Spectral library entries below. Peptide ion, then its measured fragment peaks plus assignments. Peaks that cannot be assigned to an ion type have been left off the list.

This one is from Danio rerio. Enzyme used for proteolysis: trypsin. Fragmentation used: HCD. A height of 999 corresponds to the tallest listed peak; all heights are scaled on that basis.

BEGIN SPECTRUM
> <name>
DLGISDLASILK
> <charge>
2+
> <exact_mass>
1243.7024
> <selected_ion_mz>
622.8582
# Product m/z  norm. int.  Annotation
130.087  34  y(1)-17
143.118  185  internal-LG-28
147.113  59  y(1)
171.113  40  internal-LG
201.124  999  a(2)
229.119  385  b(2)
258.145  28  a(3)
260.197  87  y(2)
286.141  448  b(3)
316.152  37  internal-ISD
371.230  46  y(7)-18(2+)
373.282  53  y(3)
387.188  62  internal-SDLA
460.314  124  y(4)
531.351  89  y(5)
644.437  96  y(6)
759.463  94  y(7)
846.496  591  y(8)
959.580  61  y(9)
1016.602  338  y(10)
END SPECTRUM
Probability correct: 99%

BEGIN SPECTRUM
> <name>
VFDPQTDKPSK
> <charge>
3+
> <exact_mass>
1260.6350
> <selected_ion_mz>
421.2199
# Product m/z  norm. int.  Annotation
147.113  377  y(1)
219.150  412  a(2)
331.199  378  y(3)
393.705  118  y(7)-17(2+)
441.739  162  y(8)-18(2+)
442.238  176  y(8)-18(2+) isotope
450.744  999  y(8)(2+)
459.294  158  y(4)
508.259  122  y(9)(2+)
675.368  411  y(6)
786.402  164  y(7)-17
803.427  180  y(7)
900.477  229  y(8)
END SPECTRUM
Probability correct: 99%

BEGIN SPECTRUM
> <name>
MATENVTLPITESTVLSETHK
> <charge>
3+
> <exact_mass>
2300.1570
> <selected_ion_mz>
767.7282
# Product m/z  norm. int.  Annotation
175.091  463  a(2)
183.150  559  internal-LP-28
186.124  148  internal-NV-28
187.145  193  internal-TL-28
203.086  366  b(2)
203.103  244  internal-TE-28
211.145  331  internal-LP
214.119  170  internal-NV
215.140  117  internal-TL
231.098  373  internal-TE
244.094  148  internal-EN
284.173  181  y(2)
286.123  138  b(3)-18
294.182  207  internal-TLP-18
304.134  219  b(3)
312.193  271  internal-TLP
345.141  222  internal-TEN
385.220  219  y(3)
441.236  140  internal-PITE
547.220  115  b(5)
601.298  420  y(5)
616.316  117  y(11)(2+)
646.288  161  b(6)
712.376  153  y(13)-18(2+)
714.380  643  y(6)
721.383  772  y(13)(2+)
729.321  126  b(7)-18
777.924  110  y(14)(2+)
813.449  384  y(7)
842.409  304  b(8)-18
860.421  188  b(8)
914.499  342  y(8)
1001.529  561  y(9)
1130.573  335  y(10)
1213.610  130  y(11)-18
1231.621  811  y(11)
1441.758  999  y(13)
END SPECTRUM
Probability correct: 99%